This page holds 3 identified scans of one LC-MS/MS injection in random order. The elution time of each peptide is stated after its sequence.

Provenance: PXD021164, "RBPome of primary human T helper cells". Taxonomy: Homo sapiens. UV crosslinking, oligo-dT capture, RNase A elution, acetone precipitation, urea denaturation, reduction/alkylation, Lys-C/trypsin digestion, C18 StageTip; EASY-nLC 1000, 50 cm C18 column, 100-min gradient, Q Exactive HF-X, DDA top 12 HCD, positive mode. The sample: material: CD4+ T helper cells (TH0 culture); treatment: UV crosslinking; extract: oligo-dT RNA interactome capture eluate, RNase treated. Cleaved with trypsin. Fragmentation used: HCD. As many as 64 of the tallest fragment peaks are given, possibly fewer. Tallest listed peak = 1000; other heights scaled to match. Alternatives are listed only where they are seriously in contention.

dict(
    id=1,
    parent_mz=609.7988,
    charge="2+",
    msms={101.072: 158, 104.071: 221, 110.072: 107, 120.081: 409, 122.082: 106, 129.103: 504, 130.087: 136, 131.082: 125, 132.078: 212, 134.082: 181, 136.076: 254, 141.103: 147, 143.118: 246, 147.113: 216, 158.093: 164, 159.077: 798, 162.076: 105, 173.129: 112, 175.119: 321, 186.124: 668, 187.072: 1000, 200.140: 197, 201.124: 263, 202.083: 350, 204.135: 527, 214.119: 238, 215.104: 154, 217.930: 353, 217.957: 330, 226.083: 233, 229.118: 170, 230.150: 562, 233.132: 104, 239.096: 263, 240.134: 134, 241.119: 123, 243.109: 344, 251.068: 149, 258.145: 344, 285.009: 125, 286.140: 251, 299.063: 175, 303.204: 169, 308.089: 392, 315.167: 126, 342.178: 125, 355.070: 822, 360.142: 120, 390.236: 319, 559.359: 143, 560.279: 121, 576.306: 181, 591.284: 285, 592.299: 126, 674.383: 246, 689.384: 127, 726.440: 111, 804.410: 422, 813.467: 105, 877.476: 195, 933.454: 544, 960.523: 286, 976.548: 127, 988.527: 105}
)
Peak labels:
- 147.113: y1
- 204.135: y2
- 303.204: y3
- 390.236: y4
- 576.306: y5
- 689.384: y6
- 804.410: y7
- 933.454: y8
- 187.072: b2
- 286.140: b3
- 129.103: y1-H2O
- 130.087: y1-NH3
- 186.124: y2-H2O
- 159.077: a2
- 258.145: a3
Likeliest peptide: DAVEDLE[Carbamidomethyl]SVGK (confidence 0.90)
Retention time: 76.7 min

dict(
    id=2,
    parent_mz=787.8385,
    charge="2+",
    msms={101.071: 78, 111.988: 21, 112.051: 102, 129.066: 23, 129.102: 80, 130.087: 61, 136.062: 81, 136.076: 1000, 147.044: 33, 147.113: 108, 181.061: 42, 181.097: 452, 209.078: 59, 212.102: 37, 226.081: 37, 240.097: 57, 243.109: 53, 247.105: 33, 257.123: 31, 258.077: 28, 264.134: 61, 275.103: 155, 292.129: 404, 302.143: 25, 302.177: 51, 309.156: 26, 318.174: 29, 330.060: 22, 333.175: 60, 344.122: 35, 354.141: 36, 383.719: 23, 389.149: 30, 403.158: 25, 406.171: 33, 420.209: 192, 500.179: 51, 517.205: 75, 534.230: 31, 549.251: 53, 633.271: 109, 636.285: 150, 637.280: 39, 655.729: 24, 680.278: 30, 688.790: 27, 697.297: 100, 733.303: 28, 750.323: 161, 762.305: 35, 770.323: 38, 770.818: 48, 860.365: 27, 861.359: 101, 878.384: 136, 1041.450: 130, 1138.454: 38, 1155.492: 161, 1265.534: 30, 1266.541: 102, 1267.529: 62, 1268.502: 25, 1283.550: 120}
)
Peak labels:
- 147.113: y1
- 333.175: y3
- 420.209: y4
- 549.251: y5
- 636.285: y6
- 750.323: y7
- 878.384: y8
- 1041.450: y9
- 1283.550: y11
- 292.129: b2
- 534.230: b4
- 697.297: b5
- 129.102: y1-H2O
- 130.087: y1-NH3
- 733.303: y7-NH3
- 860.365: y8-H2O
- 861.359: y8-NH3
- 1265.534: y11-H2O
- 633.271: y11-H2O^2
- 275.103: b2-NH3
- 403.158: b3-NH3
- 517.205: b4-NH3
- 1138.454: b9-NH3
- 264.134: a2
- 243.109: internal QN
- 257.123: internal QQ
- 406.171: internal QNY
- 101.071: imm. Q
- 136.076: imm. Y
Likeliest peptide: YQQNYQNSESGEK (confidence 0.99)
Retention time: 31.4 min

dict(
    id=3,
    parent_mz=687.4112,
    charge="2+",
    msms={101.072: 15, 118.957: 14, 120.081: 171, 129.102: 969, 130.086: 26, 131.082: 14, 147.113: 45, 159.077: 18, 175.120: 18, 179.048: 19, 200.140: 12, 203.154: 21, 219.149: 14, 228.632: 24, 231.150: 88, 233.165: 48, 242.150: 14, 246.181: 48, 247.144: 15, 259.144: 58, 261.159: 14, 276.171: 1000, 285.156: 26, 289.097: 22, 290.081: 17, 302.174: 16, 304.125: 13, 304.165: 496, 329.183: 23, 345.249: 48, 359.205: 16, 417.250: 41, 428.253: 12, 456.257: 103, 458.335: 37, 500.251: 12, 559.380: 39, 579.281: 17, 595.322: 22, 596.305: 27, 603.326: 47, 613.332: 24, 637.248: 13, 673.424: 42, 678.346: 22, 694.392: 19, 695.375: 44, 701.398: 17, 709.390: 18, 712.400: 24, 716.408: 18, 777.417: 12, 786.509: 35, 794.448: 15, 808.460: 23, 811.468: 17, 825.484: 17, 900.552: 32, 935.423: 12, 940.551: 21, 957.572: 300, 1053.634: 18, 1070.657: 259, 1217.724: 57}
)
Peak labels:
- 147.113: y1
- 246.181: y2
- 345.249: y3
- 458.335: y4
- 559.380: y5
- 673.424: y6
- 786.509: y7
- 900.552: y8
- 957.572: y9
- 1070.657: y10
- 1217.724: y11
- 304.165: b2
- 417.250: b3
- 701.398: b6
- 130.086: y1-NH3
- 940.551: y9-NH3
- 1053.634: y10-NH3
- 456.257: b4-H2O
- 129.102: a1
- 276.171: a2
- 233.165: internal FI-CO
- 261.159: internal FI
- 285.156: internal IGN
- 329.183: internal LNT
- 428.253: internal NTLV
- 120.081: imm. F
Likeliest peptide: [Carbamidomethyl]-VFIGNLNTLVVK (confidence 0.85) or something else (confidence 0.15)
Retention time: 101.2 min